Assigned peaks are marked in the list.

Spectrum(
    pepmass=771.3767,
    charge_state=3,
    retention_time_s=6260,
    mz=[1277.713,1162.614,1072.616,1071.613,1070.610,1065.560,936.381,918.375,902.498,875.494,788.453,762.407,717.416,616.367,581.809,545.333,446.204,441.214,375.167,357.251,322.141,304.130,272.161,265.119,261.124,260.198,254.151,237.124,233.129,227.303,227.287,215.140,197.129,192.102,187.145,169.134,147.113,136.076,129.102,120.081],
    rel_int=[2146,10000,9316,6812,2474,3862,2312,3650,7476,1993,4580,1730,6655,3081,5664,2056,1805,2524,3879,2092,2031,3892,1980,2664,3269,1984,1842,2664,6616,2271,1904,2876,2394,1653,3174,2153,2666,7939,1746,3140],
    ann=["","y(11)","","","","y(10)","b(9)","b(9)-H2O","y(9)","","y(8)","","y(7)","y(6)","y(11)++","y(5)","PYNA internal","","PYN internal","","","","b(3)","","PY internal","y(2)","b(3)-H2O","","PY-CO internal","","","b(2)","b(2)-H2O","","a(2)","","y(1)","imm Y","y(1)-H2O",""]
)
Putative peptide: LTGLC(mmts)ADESLTPYNATAADVLK
How sure: high
Elemental formula: C99H162N24O35S2
Theoretical neutral mass: 2311.1076 Da
Mass error: +0.3 ppm
Intensity explained: 64%
Bond coverage: 12 of 21
Order not shown by the fragments: L1-T2, L4-S9, L10-T11, A18-V20

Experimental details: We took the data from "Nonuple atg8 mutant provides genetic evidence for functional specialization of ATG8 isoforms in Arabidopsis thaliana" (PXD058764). This sample is of Arabidopsis thaliana origin. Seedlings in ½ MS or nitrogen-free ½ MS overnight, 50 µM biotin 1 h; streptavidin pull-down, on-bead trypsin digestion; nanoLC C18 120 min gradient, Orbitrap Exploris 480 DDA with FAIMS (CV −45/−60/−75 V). The enzyme used for digestion was trypsin. For these measurements the instrument was Orbitrap Exploris 480 and fragmentation was done by HCD.